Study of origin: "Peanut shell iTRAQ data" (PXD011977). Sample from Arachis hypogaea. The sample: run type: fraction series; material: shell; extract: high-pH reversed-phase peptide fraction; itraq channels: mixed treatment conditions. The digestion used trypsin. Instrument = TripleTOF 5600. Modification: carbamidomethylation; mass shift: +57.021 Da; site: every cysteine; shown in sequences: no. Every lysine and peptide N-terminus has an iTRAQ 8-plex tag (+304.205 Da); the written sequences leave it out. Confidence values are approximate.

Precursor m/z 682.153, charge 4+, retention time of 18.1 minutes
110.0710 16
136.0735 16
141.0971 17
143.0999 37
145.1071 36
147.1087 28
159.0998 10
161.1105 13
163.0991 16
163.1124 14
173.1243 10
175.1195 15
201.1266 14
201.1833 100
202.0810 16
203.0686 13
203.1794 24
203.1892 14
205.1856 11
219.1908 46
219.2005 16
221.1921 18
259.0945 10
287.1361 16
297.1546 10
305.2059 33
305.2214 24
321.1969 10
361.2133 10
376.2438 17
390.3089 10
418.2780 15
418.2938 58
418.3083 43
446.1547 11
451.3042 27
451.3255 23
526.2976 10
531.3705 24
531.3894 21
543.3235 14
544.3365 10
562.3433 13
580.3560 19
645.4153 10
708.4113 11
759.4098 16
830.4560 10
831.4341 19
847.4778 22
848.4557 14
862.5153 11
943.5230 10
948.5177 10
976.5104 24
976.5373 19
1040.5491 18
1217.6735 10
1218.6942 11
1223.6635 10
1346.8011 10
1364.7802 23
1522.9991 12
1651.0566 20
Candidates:
  IINSDEVQSVVRPTKK (99%)
PTMs: only the fixed ones
Theoretical neutral mass: 2724.6266 Da
Matched intensity: 17%
Bonds covered: 8 of 15
Observed mass: 2724.583 Da
Order not fixed by the main ion series: S4-D5, S9-K15
Annotation: 390.3089 [a(1)], 418.2938 [b(1)], 451.3255 [y(1)], 531.3894 [b(2)], 645.4153 [b(3)], 830.4560 [b(5)-NH3], 847.4778 [b(5)], 976.5373 [b(6)], 1522.9991 [y(8)], 1651.0566 [y(9)]